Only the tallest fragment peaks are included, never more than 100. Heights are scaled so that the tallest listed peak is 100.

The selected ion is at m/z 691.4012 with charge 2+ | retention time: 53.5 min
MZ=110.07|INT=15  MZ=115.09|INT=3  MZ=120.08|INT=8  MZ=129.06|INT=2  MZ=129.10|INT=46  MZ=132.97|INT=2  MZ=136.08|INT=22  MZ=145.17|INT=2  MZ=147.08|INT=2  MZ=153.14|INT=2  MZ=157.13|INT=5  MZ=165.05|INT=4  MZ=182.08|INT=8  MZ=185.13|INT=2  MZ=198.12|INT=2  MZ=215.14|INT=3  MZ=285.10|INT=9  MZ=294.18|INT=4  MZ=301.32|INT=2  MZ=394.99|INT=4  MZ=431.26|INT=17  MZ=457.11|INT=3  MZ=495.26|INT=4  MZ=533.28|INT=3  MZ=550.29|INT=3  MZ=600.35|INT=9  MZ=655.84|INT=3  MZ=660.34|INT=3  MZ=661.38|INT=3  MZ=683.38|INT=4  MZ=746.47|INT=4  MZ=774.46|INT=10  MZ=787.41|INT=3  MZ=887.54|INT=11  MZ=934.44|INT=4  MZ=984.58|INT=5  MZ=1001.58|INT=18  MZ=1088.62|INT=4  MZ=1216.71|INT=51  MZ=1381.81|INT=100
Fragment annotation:
y2 +KF 294.18
y4 +NS 495.26
b4 533.28
b5 +K 661.38
b6 +I 774.46
b7 +L 887.54
b8 +N 1001.58
b9 +S 1088.62
b10 +K 1216.71
b8-NH3 984.58
b10-NH3²⁺ 600.35
a6 746.47
Imm-F 120.08
Imm-Y 136.08
Possible identities:
#1 RYVNKILNSKF	0.99
PTMs: none | Elemental formula: C64H104N18O16 | Calculated monoisotopic mass: 1380.7878 Da | Precursor mass error: +0.1 ppm | Matched intensity: 38% | Source protein: N-acetylglucosamine-1-phosphotransferase subunits alpha/beta (GNPTAB, Q3T906) | Organism: Homo sapiens

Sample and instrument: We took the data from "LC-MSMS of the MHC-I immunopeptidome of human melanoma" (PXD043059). Sample source (organism): Homo sapiens. Conditions of this sample: extract: MHC class I immunoprecipitated peptides. Keep in mind that nobody digested this sample with a protease before measuring it. Measured on orbitrap.